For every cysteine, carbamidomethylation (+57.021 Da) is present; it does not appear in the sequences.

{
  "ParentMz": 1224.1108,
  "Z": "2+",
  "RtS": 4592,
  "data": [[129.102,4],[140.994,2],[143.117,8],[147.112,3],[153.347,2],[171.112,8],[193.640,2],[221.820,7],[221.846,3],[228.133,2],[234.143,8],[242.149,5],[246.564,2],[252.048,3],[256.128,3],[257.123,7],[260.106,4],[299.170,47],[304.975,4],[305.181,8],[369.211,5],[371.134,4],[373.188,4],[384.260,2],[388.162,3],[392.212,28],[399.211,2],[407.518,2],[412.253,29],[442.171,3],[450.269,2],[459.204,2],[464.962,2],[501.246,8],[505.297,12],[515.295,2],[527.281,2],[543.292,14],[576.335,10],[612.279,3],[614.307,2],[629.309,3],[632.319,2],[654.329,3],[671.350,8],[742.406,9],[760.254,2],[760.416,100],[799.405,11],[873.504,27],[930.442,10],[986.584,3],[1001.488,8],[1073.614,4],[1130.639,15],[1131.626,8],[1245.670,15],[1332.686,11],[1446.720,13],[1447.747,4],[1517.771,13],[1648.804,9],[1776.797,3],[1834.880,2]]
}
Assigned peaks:
147.112,y1 +K
234.143,y2 +S
305.181,y3 +A
392.212,y4 +S
505.297,y5 +L
576.335,y6 +A
760.416,y8 +PS
873.504,y9 +L
986.584,y10 +I
1073.614,y11 +S
1130.639,y12 +G
1245.670,y13 +N(+0.98)
1332.686,y14 +S
1446.720,y15 +N
1517.771,y16 +A
1648.804,y17 +M
171.112,b2 +AV
299.170,b3 +Q
412.253,b4 +L
543.292,b5 +M
671.350,b6 +Q
799.405,b7 +Q
930.442,b8 +M
1001.488,b9 +A
129.102,y1-H2O
742.406,y8-H2O
654.329,b6-NH3
143.117,a2
384.260,a4
515.295,a5
228.133,internal VQ
242.149,internal QL
256.128,internal PSA
257.123,internal QQ
260.106,internal MQ
369.211,internal LPSA
373.188,internal QLM
388.162,internal MQQ
501.246,internal QLMQ
527.281,internal PSALSA
Peptide: AVQLMQQMANSN(+0.98)GSILPSALSASK - 98%
PTMs: deamidation on N12 | Formula: C102H175N29O36S2 | Calculated monoisotopic mass: 2446.2196 Da | Precursor error: -5.1 ppm | Intensity explained: 87% | Backbone bonds with an ion: 21 of 23 | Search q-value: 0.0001 | Observed mass: 2446.207 Da | Order not shown by the fragments: A1-V2, P17-S18

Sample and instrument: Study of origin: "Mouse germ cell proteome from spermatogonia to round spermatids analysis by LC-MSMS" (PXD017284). Organism: Mus musculus. Conditions of this sample: material: male germ cells; fraction: fraction 5. Enzyme: trypsin. Fragmentation by HCD; spectra measured on Q Exactive HF.